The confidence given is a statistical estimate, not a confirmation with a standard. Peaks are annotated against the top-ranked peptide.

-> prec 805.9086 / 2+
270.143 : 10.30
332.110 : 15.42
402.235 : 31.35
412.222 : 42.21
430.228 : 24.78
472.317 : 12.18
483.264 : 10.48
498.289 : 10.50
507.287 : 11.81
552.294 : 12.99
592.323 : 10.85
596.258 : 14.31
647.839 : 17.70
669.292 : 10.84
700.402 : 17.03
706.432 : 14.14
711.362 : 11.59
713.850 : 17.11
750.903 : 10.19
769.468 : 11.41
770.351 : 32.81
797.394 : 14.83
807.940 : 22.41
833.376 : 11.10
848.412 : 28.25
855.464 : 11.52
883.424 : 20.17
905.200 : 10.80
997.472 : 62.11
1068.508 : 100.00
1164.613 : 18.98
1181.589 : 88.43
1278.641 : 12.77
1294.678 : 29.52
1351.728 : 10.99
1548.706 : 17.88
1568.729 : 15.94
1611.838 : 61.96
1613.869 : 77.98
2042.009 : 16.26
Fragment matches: 770.351 = y5, 883.424 = y6 +L, 997.472 = y7 +N, 1068.508 = y8 +A, 1181.589 = y9 +L, 1294.678 = y10 +L, 647.839 = y10++, 430.228 = b5, 412.222 = b5-H2O, 711.362 = b8-NH3, 402.235 = a5, 797.394 = precursor-NH3++
What it could be:
1) AASSLLANLW[+31.9898]QYNK | speculative

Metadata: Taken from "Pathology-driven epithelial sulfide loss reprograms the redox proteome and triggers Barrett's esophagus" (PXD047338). The sample was obtained from Homo sapiens. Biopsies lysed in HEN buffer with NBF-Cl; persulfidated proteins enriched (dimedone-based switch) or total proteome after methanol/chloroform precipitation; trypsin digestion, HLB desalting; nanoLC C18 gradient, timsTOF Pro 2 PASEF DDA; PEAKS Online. Conditions of this sample: material: esophageal biopsy. For digestion, trypsin was used. Instrument | timsTOF Pro 2.